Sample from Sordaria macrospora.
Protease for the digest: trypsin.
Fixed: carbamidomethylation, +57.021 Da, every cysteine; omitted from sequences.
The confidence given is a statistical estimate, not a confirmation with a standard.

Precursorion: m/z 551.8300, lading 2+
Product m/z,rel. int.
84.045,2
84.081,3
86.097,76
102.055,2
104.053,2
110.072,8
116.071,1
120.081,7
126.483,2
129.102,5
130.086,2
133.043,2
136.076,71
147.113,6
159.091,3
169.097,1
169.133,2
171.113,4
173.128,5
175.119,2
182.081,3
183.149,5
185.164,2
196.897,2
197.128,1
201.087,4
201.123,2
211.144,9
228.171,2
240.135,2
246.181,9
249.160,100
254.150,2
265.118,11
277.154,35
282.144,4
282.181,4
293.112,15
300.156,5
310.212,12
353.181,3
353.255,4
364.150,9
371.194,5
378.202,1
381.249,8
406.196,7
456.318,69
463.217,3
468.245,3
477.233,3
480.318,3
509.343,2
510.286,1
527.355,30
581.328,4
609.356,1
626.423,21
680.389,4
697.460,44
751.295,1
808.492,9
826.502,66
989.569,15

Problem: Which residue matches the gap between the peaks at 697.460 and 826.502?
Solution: Subtraction gives 129.042, which matches the residue mass of glutamate (E) (129.043).

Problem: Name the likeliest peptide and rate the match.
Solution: IYEAVAPLVK, probability 99%

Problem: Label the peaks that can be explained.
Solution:
ion	m/z
imm. E-H2O	84.05
imm. K-NH3	84.08
imm. L/I	86.10
imm. E	102.06
y1-H2O+	129.10
y1-NH3+	130.09
imm. Y	136.08
y1+	147.11
int(AP)	169.10
int(AV)	171.11
int(PL-CO)	183.15
int(EA)	201.09
int(PL)	211.14
y2-H2O+	228.17
y2+	246.18
a2+	249.16
int(YE-CO)	265.12
b2+	277.15
int(EAV-H2O)	282.14
int(APL)	282.18
int(YE)	293.11
int(EAV)	300.16
int(PLV)	310.21
int(YEA)	364.15
int(EAVA)	371.19
a3+	378.20
int(VAPL)	381.25
b3+	406.20
y4+	456.32
int(YEAV)	463.22
b4+	477.23
y5+	527.36
y6+	626.42
y7+	697.46
y8-H2O+	808.49
y8+	826.50
y9+	989.57

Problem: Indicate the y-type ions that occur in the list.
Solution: y1, y2, y4, y5, y6, y7, y8 and y9.

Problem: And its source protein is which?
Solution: tRNA-binding domain-containing protein (SMACR_01042, A0A8S8ZTN3), residues 62 to 71.